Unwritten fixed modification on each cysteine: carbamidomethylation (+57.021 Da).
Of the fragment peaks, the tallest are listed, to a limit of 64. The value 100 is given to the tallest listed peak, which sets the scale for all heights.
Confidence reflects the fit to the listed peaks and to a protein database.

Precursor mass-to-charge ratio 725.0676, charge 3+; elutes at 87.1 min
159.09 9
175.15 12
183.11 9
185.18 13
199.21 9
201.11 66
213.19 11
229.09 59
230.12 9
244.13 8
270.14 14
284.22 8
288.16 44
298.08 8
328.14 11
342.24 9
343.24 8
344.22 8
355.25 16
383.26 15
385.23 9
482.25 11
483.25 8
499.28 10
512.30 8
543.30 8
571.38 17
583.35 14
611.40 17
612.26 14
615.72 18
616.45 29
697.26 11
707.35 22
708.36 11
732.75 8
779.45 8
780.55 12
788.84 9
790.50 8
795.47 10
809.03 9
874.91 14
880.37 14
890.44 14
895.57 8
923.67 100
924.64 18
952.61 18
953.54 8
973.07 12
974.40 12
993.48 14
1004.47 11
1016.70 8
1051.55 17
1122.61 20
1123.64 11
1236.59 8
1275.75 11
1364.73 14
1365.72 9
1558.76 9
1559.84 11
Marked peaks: 175.15 [y(1) +R], 288.16 [y(2) +I], 385.23 [y(3) +D[Dehydrated]], 780.55 [y(7)], 895.57 [y(8) +D], 952.61 [y(9) +G], 1364.73 [y(13)], 732.75 [y(14) 2+ +V], 788.84 [y(15) 2+ +I], 874.91 [y(17) 2+ +GD], 923.67 [y(18) 2+ +P], 973.07 [y(19) 2+ +V], 229.09 [b(2) +DI], 328.14 [b(3) +V], 482.25 [b(5) +PG], 611.40 [b(12) 2+], 697.26 [b(14) 2+ +GD], 270.14 [y(2)-H2O], 1559.84 [y(15)-NH3], 201.11 [a(2)], 1051.55 [y(10) or b(10)], 1122.61 [y(11) or b(11)], 953.54 [y(9) iso1], 1365.72 [y(13) iso1]
Proposed peptide: DIVPGDIVEIAVGDKVPAD[Dehydrated]IR 55%; else DIVPGDIVEIAVGD[Dehydrated]KVPADIR 25%; else none of these 20%
Measured neutral mass: 2172.181 Da

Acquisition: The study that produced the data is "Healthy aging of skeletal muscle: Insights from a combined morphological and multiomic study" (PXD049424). The sample was sourced from Homo sapiens. Conditions of this sample: material: skeletal muscle biopsy; clinical group: healthy (no neuromuscular disorder); extract: whole tissue protein lysate, tryptic digest. The protein sample was treated with trypsin for digestion. Peptides were fragmented with HCD and the spectra were recorded on Orbitrap Fusion Lumos. Fragment m/z values are accurate only to about 0.5.